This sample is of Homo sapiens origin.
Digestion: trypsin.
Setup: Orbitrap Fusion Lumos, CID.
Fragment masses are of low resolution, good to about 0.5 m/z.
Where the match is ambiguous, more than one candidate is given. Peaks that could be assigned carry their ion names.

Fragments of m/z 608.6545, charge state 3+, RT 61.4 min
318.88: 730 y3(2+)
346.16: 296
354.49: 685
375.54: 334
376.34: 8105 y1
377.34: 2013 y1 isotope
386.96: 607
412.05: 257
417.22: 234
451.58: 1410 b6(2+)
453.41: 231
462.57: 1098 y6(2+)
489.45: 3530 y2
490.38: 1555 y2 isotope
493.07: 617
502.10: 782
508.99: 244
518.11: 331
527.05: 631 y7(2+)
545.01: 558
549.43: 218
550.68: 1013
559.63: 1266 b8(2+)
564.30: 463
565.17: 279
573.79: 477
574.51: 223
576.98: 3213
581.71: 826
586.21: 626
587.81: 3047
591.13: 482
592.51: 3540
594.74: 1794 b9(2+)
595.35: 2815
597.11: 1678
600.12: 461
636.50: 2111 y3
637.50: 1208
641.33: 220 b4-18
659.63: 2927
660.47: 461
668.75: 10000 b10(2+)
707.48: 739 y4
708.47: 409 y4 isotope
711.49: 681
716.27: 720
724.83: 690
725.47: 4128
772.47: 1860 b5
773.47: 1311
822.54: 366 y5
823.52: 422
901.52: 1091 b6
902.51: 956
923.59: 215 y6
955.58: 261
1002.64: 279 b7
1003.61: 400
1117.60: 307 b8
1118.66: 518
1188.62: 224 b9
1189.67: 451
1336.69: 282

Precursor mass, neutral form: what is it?
1822.942 Da, the result of (m/z minus 1.00728) times 3.

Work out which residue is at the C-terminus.
It is lysine (K).

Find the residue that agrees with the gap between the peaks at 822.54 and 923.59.
Observed 101.05, residue mass 101.05, matched to threonine (T).

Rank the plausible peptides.
[TMT6plex]-DQDAIETDAM[Oxidation]IK[TMT6plex] - very high

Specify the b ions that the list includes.
b5, b6, b7, b8, b9 and b10.

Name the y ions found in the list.
y1, y2, y3, y4, y5, y6 and y7.

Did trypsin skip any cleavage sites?
Missed cleavages: none.